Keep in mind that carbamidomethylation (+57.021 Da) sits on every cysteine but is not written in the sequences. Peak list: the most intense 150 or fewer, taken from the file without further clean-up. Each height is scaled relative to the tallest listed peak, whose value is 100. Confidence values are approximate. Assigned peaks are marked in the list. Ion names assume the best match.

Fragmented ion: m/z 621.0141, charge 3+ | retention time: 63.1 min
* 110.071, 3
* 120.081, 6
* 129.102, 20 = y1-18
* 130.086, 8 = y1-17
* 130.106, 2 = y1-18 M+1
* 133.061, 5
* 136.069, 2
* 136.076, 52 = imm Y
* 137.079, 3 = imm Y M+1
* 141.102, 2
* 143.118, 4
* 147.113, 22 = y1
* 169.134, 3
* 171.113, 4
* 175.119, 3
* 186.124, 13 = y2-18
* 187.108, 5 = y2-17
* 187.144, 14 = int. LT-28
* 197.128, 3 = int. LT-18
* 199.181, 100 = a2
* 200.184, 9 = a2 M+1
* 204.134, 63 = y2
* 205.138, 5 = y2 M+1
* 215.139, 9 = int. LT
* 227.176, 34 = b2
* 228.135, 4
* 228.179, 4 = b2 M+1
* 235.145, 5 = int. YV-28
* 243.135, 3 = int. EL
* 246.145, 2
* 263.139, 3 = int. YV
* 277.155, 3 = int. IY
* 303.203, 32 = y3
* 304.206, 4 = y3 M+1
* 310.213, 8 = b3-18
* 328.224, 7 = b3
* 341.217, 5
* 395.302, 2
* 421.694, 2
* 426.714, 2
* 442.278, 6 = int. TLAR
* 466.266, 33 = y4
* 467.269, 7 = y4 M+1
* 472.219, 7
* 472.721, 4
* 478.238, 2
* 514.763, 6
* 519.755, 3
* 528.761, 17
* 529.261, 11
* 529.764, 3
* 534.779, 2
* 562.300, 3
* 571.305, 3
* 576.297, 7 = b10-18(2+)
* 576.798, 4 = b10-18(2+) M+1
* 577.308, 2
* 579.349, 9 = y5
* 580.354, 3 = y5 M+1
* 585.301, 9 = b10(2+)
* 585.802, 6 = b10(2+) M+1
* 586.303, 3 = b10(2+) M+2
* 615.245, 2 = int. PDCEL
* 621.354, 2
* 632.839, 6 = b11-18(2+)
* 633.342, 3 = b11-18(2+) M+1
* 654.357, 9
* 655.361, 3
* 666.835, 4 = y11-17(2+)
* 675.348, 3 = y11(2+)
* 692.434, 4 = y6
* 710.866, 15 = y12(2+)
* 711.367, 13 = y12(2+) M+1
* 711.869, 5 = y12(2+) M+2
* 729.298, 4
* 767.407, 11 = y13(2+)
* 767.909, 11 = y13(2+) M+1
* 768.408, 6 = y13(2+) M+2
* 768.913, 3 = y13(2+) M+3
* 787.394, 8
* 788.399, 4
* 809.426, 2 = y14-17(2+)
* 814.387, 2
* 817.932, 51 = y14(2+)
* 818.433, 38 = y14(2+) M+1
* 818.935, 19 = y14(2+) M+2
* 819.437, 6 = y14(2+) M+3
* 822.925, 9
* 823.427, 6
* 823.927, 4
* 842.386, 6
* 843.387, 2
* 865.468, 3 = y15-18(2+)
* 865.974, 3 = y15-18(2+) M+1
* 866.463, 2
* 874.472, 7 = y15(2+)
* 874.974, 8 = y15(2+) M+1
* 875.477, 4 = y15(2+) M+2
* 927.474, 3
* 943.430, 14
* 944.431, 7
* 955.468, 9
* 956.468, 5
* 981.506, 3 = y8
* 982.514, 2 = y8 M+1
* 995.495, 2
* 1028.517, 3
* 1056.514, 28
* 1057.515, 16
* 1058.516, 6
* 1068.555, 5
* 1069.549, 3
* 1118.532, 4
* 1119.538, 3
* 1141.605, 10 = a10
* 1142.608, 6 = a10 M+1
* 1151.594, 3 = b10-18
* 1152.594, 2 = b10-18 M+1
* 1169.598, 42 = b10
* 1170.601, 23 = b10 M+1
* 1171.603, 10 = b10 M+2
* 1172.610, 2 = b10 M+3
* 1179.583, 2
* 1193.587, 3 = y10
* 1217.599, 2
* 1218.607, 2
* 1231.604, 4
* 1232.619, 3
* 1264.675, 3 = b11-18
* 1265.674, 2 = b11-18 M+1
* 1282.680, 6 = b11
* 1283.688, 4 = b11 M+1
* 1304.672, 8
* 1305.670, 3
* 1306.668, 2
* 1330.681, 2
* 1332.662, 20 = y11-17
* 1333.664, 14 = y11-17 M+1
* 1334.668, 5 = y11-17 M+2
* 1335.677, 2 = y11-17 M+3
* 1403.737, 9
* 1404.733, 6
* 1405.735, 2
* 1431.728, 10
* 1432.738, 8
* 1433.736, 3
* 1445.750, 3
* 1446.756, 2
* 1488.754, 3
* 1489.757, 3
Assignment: LLTLARPDCELIYVGK (confident, 99%)
Precursor mass error: +1.4 ppm | Explained intensity: 72% | Bonds covered: 13 of 15 | Order not fixed by the main ion series: P7-D8, C9-E10

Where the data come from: The peptides result from digestion with trypsin. The peptide ions were fragmented by HCD; the mass spectrometer was Orbitrap Exploris 480.